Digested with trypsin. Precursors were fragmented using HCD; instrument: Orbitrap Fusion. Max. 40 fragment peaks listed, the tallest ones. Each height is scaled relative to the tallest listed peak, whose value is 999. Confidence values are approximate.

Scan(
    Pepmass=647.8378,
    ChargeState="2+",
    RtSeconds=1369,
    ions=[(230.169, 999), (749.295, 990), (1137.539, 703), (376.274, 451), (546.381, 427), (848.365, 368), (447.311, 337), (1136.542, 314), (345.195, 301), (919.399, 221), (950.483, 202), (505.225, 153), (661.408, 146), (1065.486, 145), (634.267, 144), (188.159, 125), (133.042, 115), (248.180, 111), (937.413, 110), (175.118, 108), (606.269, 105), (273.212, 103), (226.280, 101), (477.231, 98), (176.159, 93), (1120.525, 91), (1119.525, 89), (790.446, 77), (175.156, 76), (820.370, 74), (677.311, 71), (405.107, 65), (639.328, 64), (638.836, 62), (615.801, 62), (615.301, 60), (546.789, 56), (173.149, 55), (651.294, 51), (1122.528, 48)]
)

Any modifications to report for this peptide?
The answer is yes: a TMT 6/10/11-plex tag on the N-terminus, carbamidomethylation on C2 and a TMT 6/10/11-plex tag on K7.

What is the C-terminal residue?
Lysine, written K.

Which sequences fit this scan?
#1 [TMT6plex]-DC[Carbamidomethyl]EDVAK[TMT6plex] (99%)

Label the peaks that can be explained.
133.042: Imm-C(cam), 230.169: intact tag, 345.195: b1, 376.274: y1, 405.107: int C[Carbamidomethyl]ED, 447.311: y2, 477.231: a2, 505.225: b2, 546.381: y3, 606.269: a3, 634.267: b3, 638.836: p-18^2, 639.328: p-17^2, 661.408: y4, 749.295: b4, 790.446: y5, 820.370: a5, 848.365: b5, 919.399: b6, 950.483: y6